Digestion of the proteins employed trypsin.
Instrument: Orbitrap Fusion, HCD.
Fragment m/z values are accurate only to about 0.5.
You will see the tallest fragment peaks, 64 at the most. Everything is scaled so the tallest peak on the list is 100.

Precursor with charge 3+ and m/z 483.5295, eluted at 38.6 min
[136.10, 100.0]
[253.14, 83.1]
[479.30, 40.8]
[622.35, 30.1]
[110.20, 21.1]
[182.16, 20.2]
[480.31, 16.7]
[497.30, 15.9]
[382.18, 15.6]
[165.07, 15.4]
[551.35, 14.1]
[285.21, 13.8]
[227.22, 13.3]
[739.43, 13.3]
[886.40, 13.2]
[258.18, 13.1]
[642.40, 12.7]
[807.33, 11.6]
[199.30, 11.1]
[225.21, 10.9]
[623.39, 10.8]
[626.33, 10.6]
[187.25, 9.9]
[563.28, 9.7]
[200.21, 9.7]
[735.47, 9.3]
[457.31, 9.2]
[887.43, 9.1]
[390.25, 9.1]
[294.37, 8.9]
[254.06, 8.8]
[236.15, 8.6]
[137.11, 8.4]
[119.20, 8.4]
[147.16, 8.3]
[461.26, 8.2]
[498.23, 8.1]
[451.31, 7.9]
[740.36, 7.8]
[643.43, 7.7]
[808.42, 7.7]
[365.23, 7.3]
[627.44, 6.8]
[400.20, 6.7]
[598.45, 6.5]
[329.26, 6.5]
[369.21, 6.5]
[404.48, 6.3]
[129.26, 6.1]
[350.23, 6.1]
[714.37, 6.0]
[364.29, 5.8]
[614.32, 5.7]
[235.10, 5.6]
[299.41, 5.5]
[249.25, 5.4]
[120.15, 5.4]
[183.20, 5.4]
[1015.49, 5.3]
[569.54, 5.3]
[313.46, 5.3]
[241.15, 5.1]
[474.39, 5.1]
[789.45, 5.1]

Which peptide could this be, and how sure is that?
DHPEYPFHDEY - near certain, 99%

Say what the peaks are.
110.20 immonium H, 136.10 immonium Y, 182.16 y1, 225.21 a2, 235.10 b2-H2O, 253.14 b2, 350.23 b3, 404.48 y6++, 451.31 a4, 461.26 b4-H2O, 479.30 b4, 480.31 b4 isotope, 563.28 y4, 642.40 b5, 739.43 b6, 740.36 b6 isotope, 789.45 y6-H2O, 807.33 y6, 808.42 y6 isotope, 886.40 b7, 887.43 b7 isotope

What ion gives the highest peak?
Peak m/z 136.10 -> immonium Y: the immonium ion of tyrosine.